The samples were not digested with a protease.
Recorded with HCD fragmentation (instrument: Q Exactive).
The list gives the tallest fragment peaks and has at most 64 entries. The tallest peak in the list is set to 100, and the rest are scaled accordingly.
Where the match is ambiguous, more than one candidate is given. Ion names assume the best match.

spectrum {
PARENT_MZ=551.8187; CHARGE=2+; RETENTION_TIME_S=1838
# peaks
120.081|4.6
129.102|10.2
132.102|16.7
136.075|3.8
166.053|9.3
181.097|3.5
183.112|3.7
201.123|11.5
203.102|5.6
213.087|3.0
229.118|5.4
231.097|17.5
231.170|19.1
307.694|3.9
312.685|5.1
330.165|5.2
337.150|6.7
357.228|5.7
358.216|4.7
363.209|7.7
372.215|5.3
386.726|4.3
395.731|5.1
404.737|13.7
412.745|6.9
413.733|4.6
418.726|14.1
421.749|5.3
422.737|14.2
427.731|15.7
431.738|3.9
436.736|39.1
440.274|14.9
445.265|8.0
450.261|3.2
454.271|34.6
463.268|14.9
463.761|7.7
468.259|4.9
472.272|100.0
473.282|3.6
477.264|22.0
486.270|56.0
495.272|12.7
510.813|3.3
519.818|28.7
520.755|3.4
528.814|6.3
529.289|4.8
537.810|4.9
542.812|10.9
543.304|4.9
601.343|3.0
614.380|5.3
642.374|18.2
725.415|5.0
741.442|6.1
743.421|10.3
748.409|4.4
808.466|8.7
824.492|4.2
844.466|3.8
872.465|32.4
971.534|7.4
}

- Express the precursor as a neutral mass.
  1101.623 Da, found by subtracting 1.00728 from the m/z and multiplying the difference by 2.

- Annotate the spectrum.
  132.10 y1 +L, 231.17 y2 +V, 529.29 b4, 642.37 b5 +I, 743.42 b6 +T, 372.22 b6^2+, 872.47 b7 +E, 436.74 b7^2+, 971.53 b8 +V, 486.27 b8^2+, 181.10 b2-CH4SO, 312.69 b5-H2O^2+, 725.42 b6-H2O, 363.21 b6-H2O^2+, 808.47 b7-CH4SO, 427.73 b7-H2O^2+, 477.26 b8-H2O^2+, 614.38 a5, 844.47 a7, 519.82 parent-CH4SO^2+, 542.81 parent-H2O^2+, 543.30 parent-NH3^2+, 330.17 internal TEV, 472.27 internal KITE

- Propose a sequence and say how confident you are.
  1) M(ox)PRKITEVL | 0.99

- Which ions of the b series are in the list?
  b4, b5, b6, b7 and b8.